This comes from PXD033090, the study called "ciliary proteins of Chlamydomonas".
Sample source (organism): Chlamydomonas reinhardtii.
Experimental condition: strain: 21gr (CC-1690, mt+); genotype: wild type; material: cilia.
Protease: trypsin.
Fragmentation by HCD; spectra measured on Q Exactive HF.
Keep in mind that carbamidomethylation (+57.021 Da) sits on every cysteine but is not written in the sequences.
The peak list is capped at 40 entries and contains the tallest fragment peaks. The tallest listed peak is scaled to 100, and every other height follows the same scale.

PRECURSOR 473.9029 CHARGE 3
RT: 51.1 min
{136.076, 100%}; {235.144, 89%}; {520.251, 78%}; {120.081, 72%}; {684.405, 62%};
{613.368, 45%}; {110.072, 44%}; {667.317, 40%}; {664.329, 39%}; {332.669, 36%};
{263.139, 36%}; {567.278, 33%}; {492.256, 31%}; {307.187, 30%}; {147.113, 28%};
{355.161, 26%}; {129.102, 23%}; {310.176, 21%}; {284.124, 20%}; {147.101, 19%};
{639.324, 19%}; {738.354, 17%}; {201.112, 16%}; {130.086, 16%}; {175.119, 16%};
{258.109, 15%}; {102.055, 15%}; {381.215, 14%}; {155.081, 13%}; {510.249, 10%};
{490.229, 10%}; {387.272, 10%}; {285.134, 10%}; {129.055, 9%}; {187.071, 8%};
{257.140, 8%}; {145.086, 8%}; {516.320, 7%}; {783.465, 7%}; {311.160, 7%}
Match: EGTLHFAPGEAYK
Confidence in the match: 99%
Chemical formula: C65H94N16O20; Calculated monoisotopic mass: 1418.6830 Da; Precursor mass error: +2.7 ppm; Cleavages seen: 6 of 12; Protein's organism: Chlamydomonas reinhardtii; Precursor neutral mass: 1418.687 Da; Order taken from the database: E1-G2, T3-A7, G9-E10
Annotation: 102.055: a1, 110.072: immonium H, 120.081: immonium F, 129.102: y1-18, 130.086: y1-17, 136.076: immonium Y, 147.113: y1, 155.081: int PG, 187.071: b2, 257.140: int HF-28, 258.109: int GEA, 284.124: int PGE, 285.134: int HF, 310.176: y2, 332.669: y6(2+), 355.161: int APGE, 381.215: y3, 520.251: b10(2+), 567.278: y5, 664.329: y6, 667.317: b6-18, 738.354: b7-18